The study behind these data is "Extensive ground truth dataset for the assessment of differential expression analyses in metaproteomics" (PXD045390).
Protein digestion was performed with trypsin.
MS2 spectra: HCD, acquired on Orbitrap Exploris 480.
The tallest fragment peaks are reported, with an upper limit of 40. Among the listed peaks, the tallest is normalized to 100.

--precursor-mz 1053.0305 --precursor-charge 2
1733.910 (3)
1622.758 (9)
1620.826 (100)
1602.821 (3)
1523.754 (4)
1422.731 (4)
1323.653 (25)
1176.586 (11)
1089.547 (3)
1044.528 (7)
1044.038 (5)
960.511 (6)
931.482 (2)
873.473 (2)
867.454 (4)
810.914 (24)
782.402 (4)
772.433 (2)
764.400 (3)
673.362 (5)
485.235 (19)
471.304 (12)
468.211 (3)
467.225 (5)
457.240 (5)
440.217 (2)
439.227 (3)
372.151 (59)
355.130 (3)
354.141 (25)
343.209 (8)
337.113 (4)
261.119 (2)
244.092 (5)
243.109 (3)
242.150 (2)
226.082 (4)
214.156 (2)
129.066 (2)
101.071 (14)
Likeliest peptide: ENQIPTVFSESTVSDKPAR
Estimated probability: 99%
Formula: C90H145N25O33
Monoisotopic mass: 2104.0437 Da
Error: +1.3 ppm
Intensity explained: 94%
Bond coverage: 14 of 18
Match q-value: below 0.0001
Precursor neutral mass: 2104.046 Da
Residues whose order the peaks leave open: E1-N2, S14-D15, P17-R19
Fragment ions: 1620.826 -> y15, 372.151 -> b3, 354.141 -> b3-H2O, 1323.653 -> y12, 810.914 -> y15++, 485.235 -> b4, 101.071 -> Q immonium, 471.304 -> y4, 1176.586 -> y11, 343.209 -> y3, 1044.528 -> precursor-NH3++, 960.511 -> y9, 457.240 -> a4, 467.225 -> b4-H2O, 244.092 -> b2, 1044.038 -> precursor-H2O++, 673.362 -> y6, 226.082 -> b2-H2O, 1422.731 -> y13, 782.402 -> b7, 1523.754 -> y14, 867.454 -> y16++, 243.109 -> int. NQ, 1602.821 -> y15-H2O, 355.130 -> b3-NH3, 764.400 -> b7-H2O, 1733.910 -> y16, 468.211 -> b4-NH3, 1089.547 -> y10, 214.156 -> int. QI-CO, 242.150 -> int. QI, 873.473 -> y8, 772.433 -> y7, 931.482 -> y17++